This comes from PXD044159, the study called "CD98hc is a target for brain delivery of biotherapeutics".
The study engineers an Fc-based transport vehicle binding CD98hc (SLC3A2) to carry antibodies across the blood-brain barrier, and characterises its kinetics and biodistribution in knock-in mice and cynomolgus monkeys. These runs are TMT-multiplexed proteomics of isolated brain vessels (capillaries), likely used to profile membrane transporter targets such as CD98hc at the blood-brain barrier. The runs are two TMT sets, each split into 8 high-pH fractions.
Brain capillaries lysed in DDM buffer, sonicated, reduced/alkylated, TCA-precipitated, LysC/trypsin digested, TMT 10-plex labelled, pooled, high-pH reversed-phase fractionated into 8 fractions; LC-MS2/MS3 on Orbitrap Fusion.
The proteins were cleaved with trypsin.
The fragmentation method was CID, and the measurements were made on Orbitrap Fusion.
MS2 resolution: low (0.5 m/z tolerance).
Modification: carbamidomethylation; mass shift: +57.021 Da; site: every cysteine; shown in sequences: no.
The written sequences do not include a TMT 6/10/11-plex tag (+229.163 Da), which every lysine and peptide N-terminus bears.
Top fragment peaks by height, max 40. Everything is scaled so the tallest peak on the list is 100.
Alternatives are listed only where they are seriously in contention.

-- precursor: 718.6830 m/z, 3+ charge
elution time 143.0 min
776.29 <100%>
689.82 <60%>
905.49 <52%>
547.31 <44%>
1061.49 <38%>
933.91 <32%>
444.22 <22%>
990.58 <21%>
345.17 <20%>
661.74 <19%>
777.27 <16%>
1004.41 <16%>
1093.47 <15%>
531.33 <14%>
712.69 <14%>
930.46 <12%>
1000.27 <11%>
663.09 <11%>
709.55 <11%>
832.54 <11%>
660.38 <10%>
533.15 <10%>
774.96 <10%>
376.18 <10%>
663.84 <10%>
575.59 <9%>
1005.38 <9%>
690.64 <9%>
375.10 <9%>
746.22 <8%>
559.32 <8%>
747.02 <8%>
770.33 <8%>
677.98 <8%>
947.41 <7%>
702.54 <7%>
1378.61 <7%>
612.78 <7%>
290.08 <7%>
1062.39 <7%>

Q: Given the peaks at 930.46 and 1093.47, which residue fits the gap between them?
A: The two peaks differ by 163.01; this matches tyrosine (Y), residue mass 163.06.

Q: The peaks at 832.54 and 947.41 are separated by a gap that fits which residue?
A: A residue mass of 115.03, that of aspartate (D), matches the observed gap of 114.87.

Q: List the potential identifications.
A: CLCLPGYGGDLCDVGLR (confidence 0.99)

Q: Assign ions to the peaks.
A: 345.17 y3, 444.22 y4, 531.33 y10^2+, 547.31 b7^2+, 559.32 y5, 575.59 b8^2+, 612.78 y11^2+, 661.74 b10^2+, 689.82 y13^2+, 709.55 b11-H2O^2+, 712.69 prec-H2O^3+, 746.22 y14^2+, 776.29 b4, 777.27 b4 isotope, 832.54 y7, 905.49 b14^2+, 930.46 b6, 933.91 b15^2+, 947.41 y8, 990.58 b16^2+, 1004.41 y9, 1005.38 y9 isotope, 1061.49 y10, 1062.39 y10 isotope, 1093.47 b7, 1378.61 y13

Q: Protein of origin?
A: Brevican core protein (BCAN, Q96GW7), residues 670 to 686.

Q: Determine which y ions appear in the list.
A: y3, y4, y5, y7, y8, y9, y10, y11, y13 and y14.